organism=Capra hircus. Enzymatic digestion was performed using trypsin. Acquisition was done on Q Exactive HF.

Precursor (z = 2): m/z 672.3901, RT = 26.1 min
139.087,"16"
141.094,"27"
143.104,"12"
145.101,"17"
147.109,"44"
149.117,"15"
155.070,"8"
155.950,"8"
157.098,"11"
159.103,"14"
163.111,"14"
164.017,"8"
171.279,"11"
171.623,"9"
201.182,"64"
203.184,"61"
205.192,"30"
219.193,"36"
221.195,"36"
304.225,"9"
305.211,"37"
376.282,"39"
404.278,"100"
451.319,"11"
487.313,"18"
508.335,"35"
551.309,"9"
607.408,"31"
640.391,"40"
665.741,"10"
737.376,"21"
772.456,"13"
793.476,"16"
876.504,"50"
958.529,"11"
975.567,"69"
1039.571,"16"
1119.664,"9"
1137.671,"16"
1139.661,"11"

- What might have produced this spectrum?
  (itraq8)-VM(ox)GEVGK(itraq8) (confidence 98%)

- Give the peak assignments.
  whole tag (305.211); a1 (376.282); b1 (404.278); y1 (451.319); b2-CH4SO (487.313); y2 (508.335); b2 (551.309); y3 (607.408); parent-CH4SO²⁺ (640.391); b4 (737.376); y5 (793.476); y6-CH4SO (876.504)

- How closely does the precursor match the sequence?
  The theoretical value, m/z 672.3943, yields a relative error of -6.2 ppm.